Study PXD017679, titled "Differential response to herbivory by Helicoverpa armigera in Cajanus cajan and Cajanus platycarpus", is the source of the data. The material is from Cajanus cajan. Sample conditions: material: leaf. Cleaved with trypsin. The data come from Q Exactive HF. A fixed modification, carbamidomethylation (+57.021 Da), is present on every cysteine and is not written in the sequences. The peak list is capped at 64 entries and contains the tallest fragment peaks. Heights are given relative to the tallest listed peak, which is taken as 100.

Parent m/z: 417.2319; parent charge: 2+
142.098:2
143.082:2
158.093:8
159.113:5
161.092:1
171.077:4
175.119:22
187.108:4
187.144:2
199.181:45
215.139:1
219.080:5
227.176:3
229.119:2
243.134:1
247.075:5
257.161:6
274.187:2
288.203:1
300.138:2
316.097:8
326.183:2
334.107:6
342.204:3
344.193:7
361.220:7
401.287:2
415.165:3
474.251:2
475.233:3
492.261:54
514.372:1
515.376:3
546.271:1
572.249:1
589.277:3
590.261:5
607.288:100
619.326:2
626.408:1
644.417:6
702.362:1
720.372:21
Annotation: y(1) +R 175.12, y(2) +V 274.19, y(3) +S 361.22, y(4) +M 492.26, y(5) +D 607.29, y(6) +I 720.37, b(2) +LI 227.18, b(3) +D 342.20, y(1)-NH3 158.09, y(2)-NH3 257.16, y(3)-NH3 344.19, y(4)-H2O 474.25, y(4)-NH3 475.23, y(5)-H2O 589.28, y(5)-NH3 590.26, y(6)-H2O 702.36, a(2) 199.18, SV-CO internal 159.11, SV internal 187.11, MS internal 219.08, ID internal 229.12, DM internal 247.08, DMS-H2O internal 316.10, DMS internal 334.11
Top hit: LIDMSVR
Probability correct: 99%
Calculated mass: 832.4477 Da
Intensity explained: 89%
Bond coverage: 6 of 6
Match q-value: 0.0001
From protein: ATP synthase delta chain, chloroplastic (KK1_008212, A0A151U827)
Location: 226-232
Species: Cajanus cajan
Residues whose order the peaks leave open: none